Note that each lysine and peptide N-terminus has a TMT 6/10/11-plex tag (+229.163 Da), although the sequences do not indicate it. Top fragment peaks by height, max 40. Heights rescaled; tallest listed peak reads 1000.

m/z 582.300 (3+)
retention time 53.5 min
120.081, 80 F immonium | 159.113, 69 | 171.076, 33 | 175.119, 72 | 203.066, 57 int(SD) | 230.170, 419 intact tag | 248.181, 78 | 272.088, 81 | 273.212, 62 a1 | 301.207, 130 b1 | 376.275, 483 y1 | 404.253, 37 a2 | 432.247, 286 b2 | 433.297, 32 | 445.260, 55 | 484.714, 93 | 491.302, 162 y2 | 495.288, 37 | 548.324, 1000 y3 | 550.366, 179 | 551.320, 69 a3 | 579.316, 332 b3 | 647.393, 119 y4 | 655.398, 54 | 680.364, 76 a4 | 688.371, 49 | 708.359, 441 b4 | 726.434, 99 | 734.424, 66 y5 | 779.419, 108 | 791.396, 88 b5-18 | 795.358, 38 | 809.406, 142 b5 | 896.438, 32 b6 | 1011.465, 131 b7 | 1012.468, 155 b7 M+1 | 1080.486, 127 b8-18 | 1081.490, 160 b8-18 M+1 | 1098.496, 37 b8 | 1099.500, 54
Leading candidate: AMFETSDSVGDK, high, 99%
Monoisotopic mass: 1743.8755 Da
Backbone bonds with an ion: 11 of 11
Taxon: Drosophila melanogaster
Measured neutral mass: 1743.878 Da
Stretches of unproven order: none

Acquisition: The sample was obtained from Drosophila melanogaster. Conditions of this sample: run type: fraction series; strain: w1118; material: thorax (skeletal muscle), male; mixed conditions: age 1 week and 8 weeks; fraction: 14. Proteins were cut into peptides with trypsin. Spectra were acquired by HCD fragmentation; the instrument was Orbitrap Fusion.